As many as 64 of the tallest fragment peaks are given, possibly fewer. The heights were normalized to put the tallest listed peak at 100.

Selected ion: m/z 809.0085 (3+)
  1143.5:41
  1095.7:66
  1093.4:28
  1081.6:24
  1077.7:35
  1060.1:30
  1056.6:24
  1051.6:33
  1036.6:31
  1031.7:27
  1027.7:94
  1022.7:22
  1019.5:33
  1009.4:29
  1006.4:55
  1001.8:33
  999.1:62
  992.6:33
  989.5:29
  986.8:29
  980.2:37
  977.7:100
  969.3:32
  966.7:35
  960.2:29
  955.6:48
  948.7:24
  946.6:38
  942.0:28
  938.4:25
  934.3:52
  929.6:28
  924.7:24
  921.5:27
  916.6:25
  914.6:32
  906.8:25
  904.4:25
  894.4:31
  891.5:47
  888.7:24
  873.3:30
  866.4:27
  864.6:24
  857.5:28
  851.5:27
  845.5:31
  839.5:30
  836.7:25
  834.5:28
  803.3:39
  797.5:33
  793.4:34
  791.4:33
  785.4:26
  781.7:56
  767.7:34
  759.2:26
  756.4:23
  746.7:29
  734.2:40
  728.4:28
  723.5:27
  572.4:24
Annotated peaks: 1027.7 is y16^2; 1006.4 is y7; 891.5 is y6; 1143.5 is y8; 803.3 is p-18^3; 1060.1 is b18^2; 1009.4 is b10; 929.6 is b16^2; 728.4 is y5
Possible identities: {"GTNVVSHEGQSWHDYC(+57.02)FNC(+57.02)K": "99%"}
Modified residues: carbamidomethylation on C16 and carbamidomethylation on C19; Calculated monoisotopic mass: 2424.0012 Da; Bond coverage: 8 of 19; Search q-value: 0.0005; Observed mass: 2424.004 Da

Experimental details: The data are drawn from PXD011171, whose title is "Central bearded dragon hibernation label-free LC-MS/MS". The biological material was derived from Pogona vitticeps. Proteins were digested with trypsin. Instrument = Orbitrap Fusion Lumos. Expect fragment mass errors of up to 0.5 m/z.